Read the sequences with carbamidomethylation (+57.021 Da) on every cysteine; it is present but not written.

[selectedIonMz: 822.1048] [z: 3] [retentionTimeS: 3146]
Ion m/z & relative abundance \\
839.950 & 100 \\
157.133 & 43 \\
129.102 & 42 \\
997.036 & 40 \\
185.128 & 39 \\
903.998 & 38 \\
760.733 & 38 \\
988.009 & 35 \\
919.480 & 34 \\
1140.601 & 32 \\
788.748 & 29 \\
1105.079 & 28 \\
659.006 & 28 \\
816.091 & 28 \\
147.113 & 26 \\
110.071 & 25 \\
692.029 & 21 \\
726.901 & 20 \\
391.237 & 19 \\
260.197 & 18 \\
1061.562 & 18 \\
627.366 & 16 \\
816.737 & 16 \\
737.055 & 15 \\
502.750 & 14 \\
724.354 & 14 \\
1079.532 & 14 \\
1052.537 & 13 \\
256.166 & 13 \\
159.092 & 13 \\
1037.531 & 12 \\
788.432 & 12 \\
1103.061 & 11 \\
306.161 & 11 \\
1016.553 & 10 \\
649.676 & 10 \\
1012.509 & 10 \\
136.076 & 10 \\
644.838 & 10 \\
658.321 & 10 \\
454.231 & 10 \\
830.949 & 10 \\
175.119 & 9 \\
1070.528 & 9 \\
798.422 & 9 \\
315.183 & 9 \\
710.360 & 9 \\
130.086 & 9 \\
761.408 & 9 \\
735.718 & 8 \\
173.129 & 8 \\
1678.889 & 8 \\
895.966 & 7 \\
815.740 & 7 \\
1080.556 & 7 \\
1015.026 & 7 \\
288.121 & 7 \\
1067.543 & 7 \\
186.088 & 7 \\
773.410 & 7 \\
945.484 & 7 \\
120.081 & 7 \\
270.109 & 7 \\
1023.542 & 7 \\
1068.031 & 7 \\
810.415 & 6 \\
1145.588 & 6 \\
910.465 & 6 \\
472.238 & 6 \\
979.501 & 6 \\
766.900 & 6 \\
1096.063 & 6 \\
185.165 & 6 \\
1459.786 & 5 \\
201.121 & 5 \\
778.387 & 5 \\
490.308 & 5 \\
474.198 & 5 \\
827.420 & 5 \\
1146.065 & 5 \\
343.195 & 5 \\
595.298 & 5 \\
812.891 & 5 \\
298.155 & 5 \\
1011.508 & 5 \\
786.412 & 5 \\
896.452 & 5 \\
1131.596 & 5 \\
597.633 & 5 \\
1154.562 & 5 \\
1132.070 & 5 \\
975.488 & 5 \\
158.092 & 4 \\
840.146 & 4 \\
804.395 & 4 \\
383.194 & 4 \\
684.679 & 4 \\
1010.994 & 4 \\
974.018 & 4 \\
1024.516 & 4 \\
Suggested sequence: ALASEWKPEIRLPSGSDHVMLK
Posterior probability: 0.99
Formula: C110H178N30O32S; Monoisotopic mass: 2463.2944 Da; Bond coverage: 14 of 21; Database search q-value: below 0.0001; From protein: Neural cell adhesion molecule 1 (Ncam1, P13595); Protein positions: 641-662; Order taken from the database: P8-E9, I10-L12, P13-D17
Annotated peaks: 147.113 -> y1, 260.197 -> y2, 391.237 -> y3, 490.308 -> y4, 627.366 -> y5, 1070.528 -> y10, 726.901 -> y13^2, 1678.889 -> y15, 839.950 -> y15^2, 903.998 -> y16^2, 997.036 -> y17^2, 1061.562 -> y18^2, 1105.079 -> y19^2, 737.055 -> y19^3, 1140.601 -> y20^2, 760.733 -> y20^3, 798.422 -> y21^3, 185.128 -> b2, 256.166 -> b3, 343.195 -> b4, 472.238 -> b5, 658.321 -> b6, 786.412 -> b7, 1012.509 -> b9, 919.480 -> b17^2, 988.009 -> b18^2, 1037.531 -> b19^2, 1103.061 -> b20^2, 129.102 -> y1-18, 130.086 -> y1-17, 1052.537 -> y10-18, 830.949 -> y15-18^2, 1096.063 -> y19-18^2, 1131.596 -> y20-18^2, 1132.070 -> y20-17^2, 454.231 -> b5-18, 910.465 -> b17-18^2, 979.501 -> b18-17^2, 157.133 -> a2, 816.091 -> p-18^3, 270.109 -> internal-ASE-18, 288.121 -> internal-ASE, 315.183 -> internal-WK, 474.198 -> internal-ASEW, 110.071 -> immonium H, 159.092 -> immonium W

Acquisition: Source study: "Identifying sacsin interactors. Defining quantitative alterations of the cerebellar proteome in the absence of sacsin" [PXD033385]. The study's record names Homo sapiens and Mus musculus. The proteins were cleaved with trypsin. Spectra were acquired by HCD fragmentation.